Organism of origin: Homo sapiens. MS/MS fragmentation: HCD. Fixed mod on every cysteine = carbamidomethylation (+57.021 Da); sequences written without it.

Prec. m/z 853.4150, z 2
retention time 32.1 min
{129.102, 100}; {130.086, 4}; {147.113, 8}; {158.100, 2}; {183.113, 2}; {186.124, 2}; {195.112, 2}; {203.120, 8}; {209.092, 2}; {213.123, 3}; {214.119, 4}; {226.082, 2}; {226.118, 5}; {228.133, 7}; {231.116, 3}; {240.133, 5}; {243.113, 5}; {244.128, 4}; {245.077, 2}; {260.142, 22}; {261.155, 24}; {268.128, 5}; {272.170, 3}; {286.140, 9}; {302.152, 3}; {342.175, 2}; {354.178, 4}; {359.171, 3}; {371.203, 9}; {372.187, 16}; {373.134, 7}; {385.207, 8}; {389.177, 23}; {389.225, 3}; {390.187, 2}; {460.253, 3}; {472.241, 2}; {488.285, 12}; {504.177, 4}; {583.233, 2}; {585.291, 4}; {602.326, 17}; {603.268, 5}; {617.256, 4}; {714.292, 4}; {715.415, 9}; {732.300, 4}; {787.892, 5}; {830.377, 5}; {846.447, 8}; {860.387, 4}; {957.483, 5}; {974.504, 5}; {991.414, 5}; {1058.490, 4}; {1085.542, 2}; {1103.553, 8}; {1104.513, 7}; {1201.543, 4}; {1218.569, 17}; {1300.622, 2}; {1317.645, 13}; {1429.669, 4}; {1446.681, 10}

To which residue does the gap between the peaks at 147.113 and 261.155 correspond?
The gap is 114.042, which matches asparagine (N), residue mass 114.043.

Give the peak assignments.
y1+ +K = 147.113; y2+ +N = 261.155; y4+ +VQ = 488.285; y5+ +N = 602.326; y6+ +L = 715.415; y7+ +M = 846.447; y8+ +Q = 974.504; y9+ +E = 1103.553; y11+ +VD = 1317.645; y12+ +E = 1446.681; y13++ +K = 787.892; b2+ +MK = 260.142; b7+ = 860.387; b8+ +M = 991.414; b9+ +L = 1104.513; b10+ +N = 1218.569; y1-H2O+ = 129.102; y1-NH3+ = 130.086; y2-NH3+ = 244.128; y3-H2O+ = 371.203; y3-NH3+ = 372.187; y5-NH3+ = 585.291; y8-NH3+ = 957.483; y9-H2O+ = 1085.542; y11-NH3+ = 1300.622; y12-NH3+ = 1429.669; b2-NH3+ = 243.113; b10-NH3+ = 1201.543; int NV-CO = 186.124; int NV = 214.119; int LN = 228.133; int DE = 245.077; int NVQ = 342.175; int MLN = 359.171; int DEQ = 373.134; int KEVD = 472.241; int DEQM = 504.177

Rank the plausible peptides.
MKEVDEQMLNVQNK, 99%

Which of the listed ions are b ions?
b2, b7, b8, b9 and b10.

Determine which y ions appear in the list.
y1, y2, y4, y5, y6, y7, y8, y9, y11, y12 and y13.

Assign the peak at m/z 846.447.
The peak at m/z 846.447 comes from y7+, that is, the last 7 residues (MLNVQNK), charge 1+.